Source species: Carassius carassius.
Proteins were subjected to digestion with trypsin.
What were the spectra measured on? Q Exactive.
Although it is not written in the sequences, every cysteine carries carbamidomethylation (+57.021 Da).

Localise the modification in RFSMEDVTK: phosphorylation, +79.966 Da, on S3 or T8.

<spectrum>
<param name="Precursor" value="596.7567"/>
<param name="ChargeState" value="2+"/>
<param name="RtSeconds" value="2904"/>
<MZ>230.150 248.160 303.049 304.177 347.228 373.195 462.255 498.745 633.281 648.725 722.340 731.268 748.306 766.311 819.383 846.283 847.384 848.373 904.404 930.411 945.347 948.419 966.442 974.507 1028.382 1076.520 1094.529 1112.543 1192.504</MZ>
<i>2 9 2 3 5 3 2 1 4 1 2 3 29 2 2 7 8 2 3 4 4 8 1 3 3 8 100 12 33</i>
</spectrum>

Evidence: y2 at 248.160, y3 at 347.228 and b6 at 846.283. Fits S3. Does not fit T8. Result: site S3, RFS(ph)MEDVTK.

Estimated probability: 99%
Peak assignments: 1192.504 (parent); 748.306 (b6-H3PO4); 248.160 (y2); 948.419 (b8-H3PO4); 847.384 (b7-H3PO4); 846.283 (b6); 347.228 (y3); 945.347 (b7); 633.281 (b5-H3PO4); 304.177 (b2); 373.195 (b3-H3PO4); 1028.382 (b8-H2O); 230.150 (y2-H2O); 722.340 (y6); 462.255 (y4)